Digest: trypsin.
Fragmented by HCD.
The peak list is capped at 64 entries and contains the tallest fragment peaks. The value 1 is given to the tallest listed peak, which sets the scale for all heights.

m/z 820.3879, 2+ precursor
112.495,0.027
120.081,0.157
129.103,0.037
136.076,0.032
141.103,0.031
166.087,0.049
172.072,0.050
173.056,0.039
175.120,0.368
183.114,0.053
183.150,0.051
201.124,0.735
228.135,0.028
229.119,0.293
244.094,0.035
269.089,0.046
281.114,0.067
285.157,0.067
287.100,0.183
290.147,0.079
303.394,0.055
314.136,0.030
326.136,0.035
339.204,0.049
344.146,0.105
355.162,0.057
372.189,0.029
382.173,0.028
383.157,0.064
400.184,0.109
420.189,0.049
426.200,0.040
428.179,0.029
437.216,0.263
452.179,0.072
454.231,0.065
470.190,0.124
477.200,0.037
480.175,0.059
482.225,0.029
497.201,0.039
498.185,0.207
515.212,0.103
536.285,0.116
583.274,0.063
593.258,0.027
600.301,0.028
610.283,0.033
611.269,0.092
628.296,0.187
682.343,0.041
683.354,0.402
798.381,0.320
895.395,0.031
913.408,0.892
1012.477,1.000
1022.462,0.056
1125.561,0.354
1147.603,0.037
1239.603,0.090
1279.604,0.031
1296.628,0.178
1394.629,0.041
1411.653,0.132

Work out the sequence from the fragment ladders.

For the precursor at m/z 820.3879 in charge state 2+, the neutral mass is 1638.761 Da.

y series | from C-terminus | start H2O + H+ (19.018):
y1 175.120: +156.102 = R
y2 290.147: +115.027 = D
y3 437.216: +147.069 = F
y4 536.285: +99.069 = V
y5 683.354: +147.069 = F
y6 798.381: +115.027 = D
y7 913.408: +115.027 = D
y8 1012.477: +99.069 = V
y9 1125.561: +113.084 = L/I
y10 1239.603: +114.042 = N
y11 1296.628: +57.025 = G
y12 1411.653: +115.025 = D
Interval from the last y ion to the full peptide (MH+): 228.12 = a gap (could be D + L/I, or E + V, in either order)

Reading the b ions from the N-terminus, with a proton (1.007) as the start:
b2 229.119: +228.112 = a gap (could be D + L/I, or E + V, or M + P, in either order)
b3 344.146: +115.027 = D
b5 515.212: +171.066 = a gap (could be G + N, in either order)
b6 628.296: +113.084 = L/I

Sequence with mass gaps: [228.112 Da]DGNLVDDFVFDR. Read L as L or I.

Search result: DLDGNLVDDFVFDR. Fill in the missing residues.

- DL: calculated 228.111, observed 228.112
Peptide mass: 1638.753 Da (calculated).

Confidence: 99%
Annotation: 120.081: imm F, 172.072: GN internal, 173.056: DG internal, 175.120: y1+, 201.124: a2+, 228.135: NL internal, 229.119: b2+, 285.157: GNL internal, 287.100: DGN internal, 290.147: y2+, 326.136: b3-H2O+, 344.146: b3+, 383.157: b4-H2O+, 400.184: LDGN internal, 420.189: y3-NH3+, 437.216: y3+, 477.200: VDDF internal, 497.201: b5-H2O+, 498.185: b5-NH3+, 515.212: b5+, 536.285: y4+, 600.301: a6+, 610.283: b6-H2O+, 611.269: b6-NH3+, 628.296: b6+, 683.354: y5+, 798.381: y6+, 895.395: y7-H2O+, 913.408: y7+, 1012.477: y8+, 1125.561: y9+, 1239.603: y10+, 1279.604: y11-NH3+, 1296.628: y11+, 1394.629: y12-NH3+, 1411.653: y12+